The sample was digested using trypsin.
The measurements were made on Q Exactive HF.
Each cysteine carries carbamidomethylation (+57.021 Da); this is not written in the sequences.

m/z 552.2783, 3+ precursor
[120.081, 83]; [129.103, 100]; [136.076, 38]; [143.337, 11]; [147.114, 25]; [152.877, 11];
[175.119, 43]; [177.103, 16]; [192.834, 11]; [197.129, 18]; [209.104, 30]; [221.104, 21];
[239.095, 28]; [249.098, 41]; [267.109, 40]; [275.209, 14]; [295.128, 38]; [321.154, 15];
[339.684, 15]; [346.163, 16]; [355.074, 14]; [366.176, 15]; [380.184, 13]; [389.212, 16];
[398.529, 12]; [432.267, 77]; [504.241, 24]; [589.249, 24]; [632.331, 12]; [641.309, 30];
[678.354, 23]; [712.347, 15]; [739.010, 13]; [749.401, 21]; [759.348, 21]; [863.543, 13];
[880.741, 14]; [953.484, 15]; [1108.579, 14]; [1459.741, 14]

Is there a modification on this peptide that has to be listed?
No, none to report.

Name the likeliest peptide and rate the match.
AHHQDLGFAGSCVKK (prob. 99%)

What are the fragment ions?
  147.114 y1
  275.209 y2
  678.354 y6
  339.684 y6++
  749.401 y7
  953.484 y9
  209.104 b2
  346.163 b3
  589.249 b5
  295.128 b5++
  759.348 b7
  380.184 b7++
  129.103 y1-H2O
  120.081 immonium F

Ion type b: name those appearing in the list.
b2, b3, b5 and b7.

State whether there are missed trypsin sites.
1 (after K14).